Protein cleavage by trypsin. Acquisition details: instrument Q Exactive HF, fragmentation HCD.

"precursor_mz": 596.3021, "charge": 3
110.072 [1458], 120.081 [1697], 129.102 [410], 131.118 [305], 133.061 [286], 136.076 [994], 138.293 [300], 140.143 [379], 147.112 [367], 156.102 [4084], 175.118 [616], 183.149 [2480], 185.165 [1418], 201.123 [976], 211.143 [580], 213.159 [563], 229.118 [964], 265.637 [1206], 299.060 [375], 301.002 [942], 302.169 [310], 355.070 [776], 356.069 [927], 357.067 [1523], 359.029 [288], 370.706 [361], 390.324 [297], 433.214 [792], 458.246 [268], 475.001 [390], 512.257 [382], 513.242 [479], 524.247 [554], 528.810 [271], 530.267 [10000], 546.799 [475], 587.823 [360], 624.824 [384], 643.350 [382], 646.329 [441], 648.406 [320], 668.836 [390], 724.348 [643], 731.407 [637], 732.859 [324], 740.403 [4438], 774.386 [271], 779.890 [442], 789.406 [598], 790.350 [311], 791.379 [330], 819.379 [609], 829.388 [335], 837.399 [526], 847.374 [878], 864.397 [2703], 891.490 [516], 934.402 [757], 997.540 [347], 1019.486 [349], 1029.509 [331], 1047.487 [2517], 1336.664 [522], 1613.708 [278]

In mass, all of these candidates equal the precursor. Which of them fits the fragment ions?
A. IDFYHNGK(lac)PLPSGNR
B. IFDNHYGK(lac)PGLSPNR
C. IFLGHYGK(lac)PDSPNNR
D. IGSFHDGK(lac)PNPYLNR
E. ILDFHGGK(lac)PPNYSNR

It's A: IDFYHNGK(lac)PLPSGNR. Per candidate, the matched b and y ions number 16 for A, 10 for B, 2 for C, 2 for D and 3 for E.

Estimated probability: 0.90
Interpreted peaks: y(1) (175.118) | y(4) (433.214) | y(5) (530.267) | y(5)++ (265.637) | y(6) (643.350) | y(7) (740.403) | y(7)++ (370.706) | y(9) (997.540) | y(11)++ (624.824) | y(13)++ (779.890) | y(14)++ (837.399) | b(2) (229.118) | b(6) (790.350) | b(7) (847.374) | b(8) (1047.487) | b(8)++ (524.247) | y(5)-H2O (512.257) | y(5)-NH3 (513.242) | b(11)-H2O (1336.664) | b(11)-H2O++ (668.836) | a(2) (201.123) | a(7) (819.379) | a(8) (1019.486) | internal PL-CO (183.149) | internal PL (211.143) | imm(H) (110.072) | imm(F) (120.081) | imm(Y) (136.076)